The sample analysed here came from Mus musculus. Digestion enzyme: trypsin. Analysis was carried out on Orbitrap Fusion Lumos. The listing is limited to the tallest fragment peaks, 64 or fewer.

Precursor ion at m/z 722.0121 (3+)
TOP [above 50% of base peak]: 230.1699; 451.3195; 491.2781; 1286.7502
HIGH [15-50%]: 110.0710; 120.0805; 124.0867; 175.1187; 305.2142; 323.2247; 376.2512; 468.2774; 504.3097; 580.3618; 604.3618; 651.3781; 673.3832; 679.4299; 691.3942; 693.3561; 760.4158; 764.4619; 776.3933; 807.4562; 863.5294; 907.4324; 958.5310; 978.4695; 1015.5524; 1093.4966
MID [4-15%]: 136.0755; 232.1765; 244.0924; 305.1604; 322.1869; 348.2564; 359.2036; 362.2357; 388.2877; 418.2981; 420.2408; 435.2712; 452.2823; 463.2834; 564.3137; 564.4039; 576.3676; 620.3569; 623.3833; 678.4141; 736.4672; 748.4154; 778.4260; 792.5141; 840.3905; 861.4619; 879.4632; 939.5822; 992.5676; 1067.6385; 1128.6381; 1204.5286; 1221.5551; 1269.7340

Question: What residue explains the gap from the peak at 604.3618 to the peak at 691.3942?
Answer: Peak-to-peak difference 87.0324; matches serine (S), residue mass 87.0320.

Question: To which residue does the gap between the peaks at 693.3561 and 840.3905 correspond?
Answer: Difference 147.0344, in line with methionine (M) with oxidation (residue mass 147.0354).

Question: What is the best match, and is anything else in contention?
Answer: (tmtpro)-GEISSTQDAMM(ox)EEIFR (prob. 0.90) or (tmtpro)-GEISSTQDAM(ox)MEEIFR (prob. 0.10)
Positional isomers that this scan does not fully resolve.

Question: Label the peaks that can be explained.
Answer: {"b2": 491.2781, "b3": 604.3618, "intact tag": 305.2142, "y9-64": 1093.4966, "y7-64": 907.4324, "b4": 691.3942, "y8-64": 978.4695, "y6-64": 776.3933, "y1": 175.1187, "y5": 693.3561, "b5-18": 760.4158, "immonium F": 120.0805, "b4-18": 673.3832, "y4": 564.3137, "y2": 322.1869, "y3": 435.2712, "a3": 576.3676, "b5": 778.4260, "y10-64": 1221.5551, "a2": 463.2834, "b1": 362.2357, "y2-17": 305.1604, "y6": 840.3905, "b6-18": 861.4619}

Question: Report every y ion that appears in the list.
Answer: y1, y2, y3, y4, y5 and y6.

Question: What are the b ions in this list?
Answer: b1, b2, b3, b4 and b5.

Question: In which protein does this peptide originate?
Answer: Bleomycin hydrolase (Blmh, Q8R016), residues 203 to 218.

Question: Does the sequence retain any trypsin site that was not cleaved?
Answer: No.